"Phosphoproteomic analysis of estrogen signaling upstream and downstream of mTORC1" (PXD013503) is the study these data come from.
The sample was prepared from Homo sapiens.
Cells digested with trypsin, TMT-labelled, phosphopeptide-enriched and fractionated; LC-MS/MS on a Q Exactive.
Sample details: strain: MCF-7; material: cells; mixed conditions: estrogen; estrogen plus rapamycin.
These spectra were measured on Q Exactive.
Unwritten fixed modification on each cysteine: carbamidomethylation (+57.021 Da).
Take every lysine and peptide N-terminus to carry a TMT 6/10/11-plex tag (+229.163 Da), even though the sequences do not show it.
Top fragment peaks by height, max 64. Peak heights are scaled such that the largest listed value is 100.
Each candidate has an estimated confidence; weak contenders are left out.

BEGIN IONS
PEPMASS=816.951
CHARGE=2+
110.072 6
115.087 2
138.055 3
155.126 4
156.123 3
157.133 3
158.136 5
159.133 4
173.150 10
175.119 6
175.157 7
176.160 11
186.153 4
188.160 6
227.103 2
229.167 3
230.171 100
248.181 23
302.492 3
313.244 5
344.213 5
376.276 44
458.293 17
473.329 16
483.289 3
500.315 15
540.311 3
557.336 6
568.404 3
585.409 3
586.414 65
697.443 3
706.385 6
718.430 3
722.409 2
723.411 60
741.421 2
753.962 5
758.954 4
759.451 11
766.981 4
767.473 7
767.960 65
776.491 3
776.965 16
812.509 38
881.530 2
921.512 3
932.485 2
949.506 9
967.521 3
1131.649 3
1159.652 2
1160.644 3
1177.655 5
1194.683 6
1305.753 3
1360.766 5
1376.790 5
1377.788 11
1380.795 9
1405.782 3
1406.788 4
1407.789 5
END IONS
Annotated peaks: 227.103 is int. PE, 230.171 is cleaved tag, 344.213 is b1, 376.276 is y1, 483.289 is b2-NH3, 500.315 is b2, 540.311 is b3-NH3, 557.336 is b3, 568.404 is y3-H2O, 586.414 is y3, 697.443 is y4-H2O, 723.411 is b5-H3PO4, 767.960 is precursor-H3PO4++, 812.509 is y5, 881.530 is y6-H3PO4, 949.506 is b7-H3PO4, 1159.652 is b9-H3PO4, 1160.644 is b9-H3PO4 M+1
Assignment: NRGPS[Phospho]PEPLK 90%
PTMs: phosphorylation on S5; Elemental formula: C63[13C]8H120N17[15N]2O22P; Calculated monoisotopic mass: 1631.8802 Da; Source protein: Centromere protein I (CENPI, Q92674); Position in protein: 280-289; Residues the ladder does not order: P4-S5, P6-E7, P8-L9